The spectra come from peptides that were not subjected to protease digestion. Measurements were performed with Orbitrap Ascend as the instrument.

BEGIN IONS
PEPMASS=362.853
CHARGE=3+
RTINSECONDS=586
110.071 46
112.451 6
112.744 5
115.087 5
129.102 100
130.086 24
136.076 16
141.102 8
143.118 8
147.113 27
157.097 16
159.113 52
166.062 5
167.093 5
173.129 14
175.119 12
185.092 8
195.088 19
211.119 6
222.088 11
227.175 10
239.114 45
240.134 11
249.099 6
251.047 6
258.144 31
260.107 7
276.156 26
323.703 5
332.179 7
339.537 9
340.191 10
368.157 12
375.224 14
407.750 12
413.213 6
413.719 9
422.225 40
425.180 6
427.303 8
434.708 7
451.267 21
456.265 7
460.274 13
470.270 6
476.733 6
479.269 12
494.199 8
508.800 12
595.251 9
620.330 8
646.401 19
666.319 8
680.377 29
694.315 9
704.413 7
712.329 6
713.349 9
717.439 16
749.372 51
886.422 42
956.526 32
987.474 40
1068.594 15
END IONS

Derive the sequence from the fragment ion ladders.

The neutral mass is 1085.537 Da for the 3+ precursor at m/z 362.853.

Start at 19.018 (water plus a proton) and follow the y series from the C-terminus:
y1 147.113: +128.095 = K
y2 276.156: +129.043 = E
y3 375.224: +99.068 = V
y(n) 620.330: +245.106 = an unresolved gap
y(n) 749.372: +129.042 = E
y(n) 886.422: +137.050 = H
y(n) 987.474: +101.052 = T
Whole peptide (MH+) minus the last y ion: 99.07 = V

That gives VTHE<gap 245.106>VEK; these steps do not settle the rest.

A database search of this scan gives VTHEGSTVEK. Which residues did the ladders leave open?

Gap 245.106 -> GST (245.101)
Whole peptide: calculated 1085.535 Da, measured 1085.537.

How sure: near certain
Fragment annotation: 110.071 (imm H), 129.102 (y1-H2O), 130.086 (y1-NH3), 147.113 (y1), 173.129 (a2), 258.144 (y2-H2O), 276.156 (y2), 368.157 (internal THE), 375.224 (y3), 425.180 (internal THEG), 434.708 (y8-H2O++), 620.330 (y6), 694.315 (b7-H2O), 712.329 (b7), 749.372 (y7), 886.422 (y8), 987.474 (y9)